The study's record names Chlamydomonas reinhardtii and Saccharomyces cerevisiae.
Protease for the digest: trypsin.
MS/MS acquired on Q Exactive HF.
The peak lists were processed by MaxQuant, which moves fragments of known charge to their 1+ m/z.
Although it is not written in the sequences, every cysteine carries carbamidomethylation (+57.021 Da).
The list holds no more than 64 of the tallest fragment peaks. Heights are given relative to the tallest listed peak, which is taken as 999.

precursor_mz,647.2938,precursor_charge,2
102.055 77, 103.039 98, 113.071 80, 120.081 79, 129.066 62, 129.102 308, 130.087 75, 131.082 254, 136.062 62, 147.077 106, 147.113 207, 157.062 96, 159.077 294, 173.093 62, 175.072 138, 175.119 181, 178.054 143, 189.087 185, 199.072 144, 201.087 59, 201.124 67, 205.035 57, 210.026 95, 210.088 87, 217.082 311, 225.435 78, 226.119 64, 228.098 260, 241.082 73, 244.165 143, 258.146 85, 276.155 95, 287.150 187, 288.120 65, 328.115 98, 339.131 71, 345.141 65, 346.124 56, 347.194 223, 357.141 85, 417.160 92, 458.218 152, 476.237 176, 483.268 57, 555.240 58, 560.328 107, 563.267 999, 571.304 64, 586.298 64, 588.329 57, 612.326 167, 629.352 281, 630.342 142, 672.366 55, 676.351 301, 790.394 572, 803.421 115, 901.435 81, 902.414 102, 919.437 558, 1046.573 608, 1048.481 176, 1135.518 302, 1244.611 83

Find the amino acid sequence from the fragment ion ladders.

Converting the precursor at m/z 647.2938 (2+) to neutral mass gives 1292.573 Da.

y fragments, read from the C-terminus, starting with one water and one proton (19.018):
y1 147.113: +128.095 = K
y2 276.155: +129.042 = E
y3 347.194: +71.039 = A
y4 476.237: +129.043 = E
y5 563.267: +87.030 = S
y6 676.351: +113.084 = L/I
y7 790.394: +114.043 = N
y8 919.437: +129.043 = E
y9 1048.481: +129.044 = E
y10 1135.518: +87.037 = S
Taking the last y ion from MH+ leaves 158.06 = a gap consistent with A + S, or G + T

These steps get as far as {158.06}SEENLSEAEK, leaving the gaps open. L = Leu or Ile.

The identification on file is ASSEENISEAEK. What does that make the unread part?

158.06 = AS (calculated 158.069)
Calculated mass 1292.573 Da; observed 1292.573 Da.

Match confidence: 0.99
Assignments:
mz,ion
147.113,y1+
276.155,y2+
347.194,y3+
476.237,y4+
563.267,y5+
676.351,y6+
790.394,y7+
919.437,y8+
1048.481,y9+
1135.518,y10+
159.077,b2+
129.102,y1-H2O+
130.087,y1-NH3+
258.146,y2-H2O+
902.414,y8-NH3+
228.098,b3-H2O+
357.141,b4-H2O+
131.082,a2+
147.077,int(SS-CO)
157.062,int(SS-H2O)
173.093,int(EA-CO)
175.072,int(SS)
189.087,int(SE-CO)
199.072,int(SE-H2O)
201.087,int(EA)
201.124,int(IS)
217.082,int(SE)
288.120,int(SEA)
328.115,int(SEE-H2O)
346.124,int(SEE)
417.160,int(SEAE)
102.055,imm. E